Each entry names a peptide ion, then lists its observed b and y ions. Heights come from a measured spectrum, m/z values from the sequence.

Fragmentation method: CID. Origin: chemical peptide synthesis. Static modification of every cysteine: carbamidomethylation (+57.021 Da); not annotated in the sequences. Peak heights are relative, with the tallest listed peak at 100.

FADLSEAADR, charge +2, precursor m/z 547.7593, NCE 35
175.119 4 (y1) / 219.113 19 (b2) / 290.146 11 (y2) / 334.140 40 (b3) / 361.183 16 (y3) / 432.220 32 (y4) / 438.707 3 (y8++) / 447.224 29 (b4) /
474.225 5 (y9++) / 534.256 25 (b5) / 561.263 37 (y5) / 648.295 100 (y6) / 663.298 13 (b6) / 734.336 12 (b7) / 761.379 25 (y7) / 805.373 7 (b8) /
876.406 73 (y8) / 920.400 5 (b9) / 947.443 8 (y9)

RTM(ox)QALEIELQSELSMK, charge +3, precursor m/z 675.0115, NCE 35
278.153 8 (y2) / 302.647 3 (b5++) / 347.676 2 (y6++) / 359.189 1 (b6++) / 365.185 44 (y3) / 411.705 2 (y7++) / 423.711 5 (b7++) / 468.247 7 (y8++) /
478.269 14 (y4) / 480.253 12 (b8++) / 532.768 1 (y9++) / 533.250 3 (b4) / 544.774 56 (b9++) / 589.310 7 (y10++) / 601.316 35 (b10++) / 604.287 8 (b5) /
607.312 17 (y5) / 653.832 23 (y11++) / 665.345 42 (b11++) / 694.344 43 (y6) / 708.861 23 (b12++) / 710.374 2 (y12++) / 717.371 8 (b6) / 745.892 1 (y13++) /
773.383 31 (b13++) / 809.921 2 (y14++) / 822.403 35 (y7) / 829.925 100 (b14++) / 846.414 17 (b7) / 873.441 35 (b15++) / 883.439 1 (y15++) / 933.963 4 (y16++) /
935.487 20 (y8) / 938.961 28 (b16++) / 959.498 8 (b8) / 1064.529 10 (y9) / 1088.541 13 (b9) / 1177.613 1 (y10) / 1201.625 3 (b10)

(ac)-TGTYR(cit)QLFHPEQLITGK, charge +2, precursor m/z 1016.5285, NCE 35
302.135 3 (b3) / 305.182 7 (y3) / 418.266 8 (y4) / 465.198 17 (b4) / 531.350 5 (y5) / 641.861 3 (y11++) / 659.409 8 (y6) / 705.891 13 (y12++) /
750.342 7 (b6) / 751.357 10 (b12++) / 784.433 2 (y13++) / 788.451 2 (y7) / 863.426 39 (b7) / 864.441 10 (b14++) / 865.965 4 (y14++) / 885.504 100 (y8) /
916.489 5 (y15++) / 943.476 6 (b16++) / 1022.563 19 (y9) / 1147.553 25 (b9) / 1169.631 26 (y10) / 1282.715 15 (y11) / 1373.648 3 (b11) / 1410.774 38 (y12) /
1501.707 2 (b12) / 1567.859 1 (y13) / 1614.791 6 (b13) / 1727.875 6 (b14) / 1730.922 1 (y14)

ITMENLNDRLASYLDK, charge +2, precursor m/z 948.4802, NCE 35
346.180 3 (b3) / 375.224 36 (y3) / 475.222 5 (b4) / 483.274 2 (y8++) / 538.287 25 (y4) / 544.264 4 (b9++) / 589.265 11 (b5) / 597.809 1 (y10++) /
600.806 6 (b10++) / 625.319 71 (y5) / 636.324 1 (b11++) / 654.351 8 (y11++) / 679.840 8 (b12++) / 696.356 36 (y6) / 702.349 9 (b6) / 711.373 91 (y12++) /
761.372 14 (b13++) / 775.894 20 (y13++) / 809.440 28 (y7) / 816.392 7 (b7) / 817.914 10 (b14++) / 841.414 69 (y14++) / 875.427 9 (b15++) / 891.938 48 (y15++) /
931.419 64 (b8) / 965.541 100 (y8) / 1080.568 16 (y9) / 1087.520 20 (b9) / 1194.611 35 (y10) / 1200.604 29 (b10) / 1271.641 87 (b11) / 1307.695 12 (y11) /
1358.673 43 (b12) / 1421.738 16 (y12) / 1521.737 51 (b13) / 1550.781 4 (y13) / 1634.821 50 (b14) / 1681.821 4 (y14) / 1749.848 43 (b15)

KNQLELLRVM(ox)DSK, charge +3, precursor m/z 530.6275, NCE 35
234.145 44 (y2) / 243.145 1 (b2) / 489.276 7 (y8++) / 498.303 2 (b8++) / 547.838 1 (b9++) / 553.797 2 (y9++) / 595.276 1 (y5) / 610.339 3 (y10++) /
613.330 3 (b5) / 621.355 1 (b10++) / 674.369 7 (y11++) / 678.869 100 (b11++) / 722.385 10 (b12++) / 731.390 57 (y12++)

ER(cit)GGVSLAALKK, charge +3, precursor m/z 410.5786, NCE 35
322.229 1 (y6++) / 388.292 1 (y3) / 415.279 6 (y8++) / 443.790 11 (y9++) / 459.329 3 (y4) / 472.300 100 (y10++) / 530.366 3 (y5) / 542.311 2 (b11++)

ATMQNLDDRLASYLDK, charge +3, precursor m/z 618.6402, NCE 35
432.191 2 (b4) / 483.274 3 (y8++) / 523.240 2 (b9++) / 538.287 1 (y4) / 540.788 40 (y9++) / 546.234 1 (b5) / 579.782 6 (b10++) / 598.301 27 (y10++) /
625.319 5 (y5) / 654.843 10 (y11++) / 659.318 3 (b6) / 696.356 7 (y6) / 711.865 21 (y12++) / 774.345 5 (b7) / 775.894 53 (y13++) / 809.440 1 (y7) /
841.414 100 (y14++) / 854.404 2 (b15++) / 891.938 4 (y15++)

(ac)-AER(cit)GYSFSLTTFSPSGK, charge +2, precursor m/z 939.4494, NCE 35
291.166 5 (y3) / 388.219 55 (y4) / 400.183 5 (b3) / 457.204 28 (b4) / 469.253 4 (y9++) / 471.204 1 (b8++) / 475.251 100 (y5) / 512.769 2 (y10++) /
527.746 5 (b9++) / 578.269 9 (b10++) / 586.303 5 (y11++) / 620.267 23 (b5) / 622.320 26 (y6) / 628.793 6 (b11++) / 629.819 5 (y12++) / 702.328 5 (b12++) /
707.299 9 (b6) / 711.351 5 (y13++) / 723.367 31 (y7) / 745.844 4 (b13++) / 794.370 16 (b14++) / 818.404 21 (y15++) / 824.415 74 (y8) / 837.886 30 (b15++) /
854.368 27 (b7) / 866.397 55 (b16++) / 882.926 43 (y16++) / 941.400 5 (b8) / 1024.531 55 (y10) / 1054.484 5 (b9) / 1155.532 19 (b10) / 1171.599 32 (y11) /
1256.579 7 (b11) / 1258.631 49 (y12) / 1403.648 21 (b12) / 1421.695 8 (y13) / 1478.716 17 (y14) / 1490.680 60 (b13) / 1635.801 3 (y15) / 1731.786 5 (b16)

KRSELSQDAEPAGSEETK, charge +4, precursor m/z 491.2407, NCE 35
248.160 1 (y2) / 297.142 2 (y5++) / 315.498 1 (b8+++) / 325.653 7 (y6++) / 339.177 4 (b9+++) / 377.203 1 (y3) / 382.191 13 (b10+++) / 409.698 90 (y8++) /
415.230 27 (b7++) / 438.221 28 (b12+++) / 457.228 6 (b13+++) / 472.743 14 (b8++) / 474.219 4 (y9++) / 506.246 3 (y4) / 508.262 16 (b9++) / 572.783 100 (b10++) /
593.278 3 (y5) / 621.310 5 (b11++) / 650.299 23 (y6) / 656.828 13 (b12++) / 685.339 3 (b13++) / 721.336 3 (y7) / 818.389 10 (y8)

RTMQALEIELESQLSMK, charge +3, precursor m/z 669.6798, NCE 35
278.153 10 (y2) / 347.184 2 (y6++) / 365.185 32 (y3) / 415.713 3 (b7++) / 468.247 3 (y8++) / 472.255 8 (b8++) / 478.269 13 (y4) / 517.255 1 (b4) /
532.768 1 (y9++) / 536.776 25 (b9++) / 588.292 4 (b5) / 589.310 5 (y10++) / 593.318 25 (b10++) / 606.328 9 (y5) / 653.832 3 (y11++) / 657.840 19 (b11++) /
693.360 25 (y6) / 701.376 16 (b6) / 710.374 1 (y12++) / 765.385 29 (b13++) / 809.921 1 (y14++) / 822.403 100 (y7) / 830.419 11 (b7) / 865.443 39 (b15++) /
875.442 3 (y15++) / 930.963 21 (b16++) / 935.487 10 (y8) / 943.503 5 (b8) / 1064.529 4 (y9) / 1072.546 9 (b9)

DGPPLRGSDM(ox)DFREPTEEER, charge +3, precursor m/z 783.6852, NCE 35
304.162 14 (y2) / 433.204 5 (y3) / 596.783 100 (y9++) / 727.814 14 (y11++) / 730.833 5 (b13++) / 760.347 11 (y6) / 857.355 2 (y14++) / 889.390 11 (y7) /
895.427 16 (b9) / 958.926 5 (b17++) / 991.947 11 (y16++) / 1023.447 23 (b18++) / 1042.462 11 (b10) / 1087.968 7 (b19++) / 1157.489 25 (b11)

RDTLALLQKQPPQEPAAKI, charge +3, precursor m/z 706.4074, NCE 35
243.637 1 (b4++) / 260.197 5 (y2) / 272.135 2 (b2) / 331.234 3 (y3) / 335.698 2 (b6++) / 373.183 1 (b3) / 378.716 1 (y7++) / 392.240 4 (b7++) /
402.271 1 (y4) / 427.243 4 (y8++) / 456.269 2 (b8++) / 475.769 43 (y9++) / 486.267 6 (b4) / 499.324 26 (y5) / 520.317 5 (b9++) / 539.798 6 (y10++) /
557.304 16 (b5) / 584.346 100 (b10++) / 603.846 12 (y11++) / 628.366 2 (y6) / 632.872 12 (b11++) / 667.875 9 (y12++) / 670.388 70 (b6) / 681.399 2 (b12++) /
724.417 2 (y13++) / 745.428 8 (b13++) / 756.425 3 (y7) / 780.959 2 (y14++) / 783.472 34 (b7) / 809.949 44 (b14++) / 816.478 1 (y15++) / 853.478 6 (y8) /
858.476 3 (b15++) / 873.020 2 (y16++) / 893.994 22 (b16++) / 911.531 56 (b8) / 923.543 3 (y17++) / 929.513 66 (b17++) / 950.531 95 (y9) / 981.057 3 (y18++) /
993.560 12 (b18++) / 1039.626 21 (b9) / 1078.589 20 (y10) / 1167.684 3 (b10) / 1206.684 6 (y11) / 1334.743 1 (y12)